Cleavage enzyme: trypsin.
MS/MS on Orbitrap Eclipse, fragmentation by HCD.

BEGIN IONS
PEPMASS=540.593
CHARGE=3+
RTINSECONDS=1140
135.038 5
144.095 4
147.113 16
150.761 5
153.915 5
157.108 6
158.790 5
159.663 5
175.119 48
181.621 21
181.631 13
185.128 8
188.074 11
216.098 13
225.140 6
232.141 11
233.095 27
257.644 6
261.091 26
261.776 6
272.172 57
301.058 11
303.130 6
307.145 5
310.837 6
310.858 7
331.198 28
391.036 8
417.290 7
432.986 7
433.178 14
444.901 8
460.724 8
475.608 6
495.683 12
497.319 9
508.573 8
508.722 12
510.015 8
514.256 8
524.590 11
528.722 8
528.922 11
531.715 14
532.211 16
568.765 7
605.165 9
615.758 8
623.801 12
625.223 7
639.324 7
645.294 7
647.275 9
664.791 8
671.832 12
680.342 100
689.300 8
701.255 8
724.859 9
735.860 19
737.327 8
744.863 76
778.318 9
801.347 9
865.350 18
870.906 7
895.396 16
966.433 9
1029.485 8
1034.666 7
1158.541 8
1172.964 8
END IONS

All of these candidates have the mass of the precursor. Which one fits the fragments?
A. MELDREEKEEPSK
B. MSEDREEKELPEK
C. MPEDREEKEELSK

MELDREEKEEPSK, option A. b and y ions matched to peaks: 7 for A, 3 for B and 3 for C.

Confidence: secure
Peaks accounted for: y1 at 147.113, y3 at 331.198, y10 2+ at 623.801, y11 2+ at 680.342, y12 2+ at 744.863, b2 at 261.091, b12 2+ at 737.327, y11-NH3 2+ at 671.832, y12-H2O 2+ at 735.860, a2 at 233.095